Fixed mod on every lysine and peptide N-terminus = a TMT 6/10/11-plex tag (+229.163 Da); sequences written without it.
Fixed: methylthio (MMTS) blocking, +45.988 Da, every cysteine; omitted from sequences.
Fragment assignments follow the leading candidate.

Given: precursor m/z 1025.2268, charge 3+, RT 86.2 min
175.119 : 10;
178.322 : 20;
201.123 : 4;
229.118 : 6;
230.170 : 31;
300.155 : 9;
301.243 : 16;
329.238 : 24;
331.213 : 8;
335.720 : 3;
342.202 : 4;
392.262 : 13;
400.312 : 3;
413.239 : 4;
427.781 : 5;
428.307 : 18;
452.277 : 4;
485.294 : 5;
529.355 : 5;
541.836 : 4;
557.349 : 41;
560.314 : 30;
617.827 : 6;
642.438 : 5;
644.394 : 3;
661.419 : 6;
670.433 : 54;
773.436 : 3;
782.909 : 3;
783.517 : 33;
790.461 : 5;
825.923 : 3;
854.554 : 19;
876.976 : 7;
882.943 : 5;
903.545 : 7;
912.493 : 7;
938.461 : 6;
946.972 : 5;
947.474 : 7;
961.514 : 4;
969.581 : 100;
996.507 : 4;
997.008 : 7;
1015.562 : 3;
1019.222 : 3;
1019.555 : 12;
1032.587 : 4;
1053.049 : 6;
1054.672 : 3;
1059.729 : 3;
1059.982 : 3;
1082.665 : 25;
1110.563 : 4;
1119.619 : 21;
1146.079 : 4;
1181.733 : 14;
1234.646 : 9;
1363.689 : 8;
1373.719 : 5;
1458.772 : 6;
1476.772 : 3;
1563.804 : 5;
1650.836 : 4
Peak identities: 175.119 [y1 +R], 661.419 [y3 +KE], 331.213 [y3^2+], 790.461 [y4 +E], 903.545 [y5 +I], 452.277 [y5^2+], 1032.587 [y6 +Q[+0.9840]], 1119.619 [y7 +S], 560.314 [y7^2+], 1234.646 [y8 +D], 617.827 [y8^2+], 1363.689 [y9 +E], 1476.772 [y10 +L], 1563.804 [y11 +S], 1650.836 [y12 +S], 825.923 [y12^2+], 882.943 [y13^2+ +N], 946.972 [y14^2+ +Q], 996.507 [y15^2+ +V], 1053.049 [y16^2+ +I], 1110.563 [y17^2+ +D], 1146.079 [y18^2+ +A], 329.238 [b1 +V], 428.307 [b2 +V], 557.349 [b3 +E], 670.433 [b4 +L], 783.517 [b5 +L], 854.554 [b6 +A], 969.581 [b7 +D], 1082.665 [b8 +I], 1181.733 [b9 +V], 644.394 [y3-NH3], 773.436 [y4-NH3], 1015.562 [y6-NH3], 1458.772 [y10-H2O], 938.461 [y14-NH3^2+], 301.243 [a1], 400.312 [a2], 529.355 [a3], 642.438 [a4], 1054.672 [a8], 1019.222 [prec-H2O^3+], 1019.555 [prec-NH3^3+], 201.123 [internal SL], 229.118 [internal VE], 300.155 [internal LAD], 342.202 [internal VEL], 413.239 [internal LLAD], 230.170 [whole tag], 947.474 [y14^2+ 13C], 997.008 [y15^2+ 13C]
ID: VVELLADIVQNSSLEDSQ[+0.9840]IEKER
P(correct): 0.99
Chemical formula: C127[13C]8H227N31[15N]2O47
Mass error: -0.3 ppm
Explained intensity: 88%
Backbone bonds with an ion: 21 of 22
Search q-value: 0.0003
Organism: Mus musculus

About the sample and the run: Source species: Mus musculus. Sample details: strain: C57BL/6J; material: quadriceps muscle; extract: TiO2 phosphopeptide enrichment (acetyl-lysine flow-through); sex: male; mixed groups: young, aged, aged + Corylin, pooled reference. Digestion of the proteins employed trypsin. The experiment used Orbitrap Fusion Lumos as its mass spectrometer.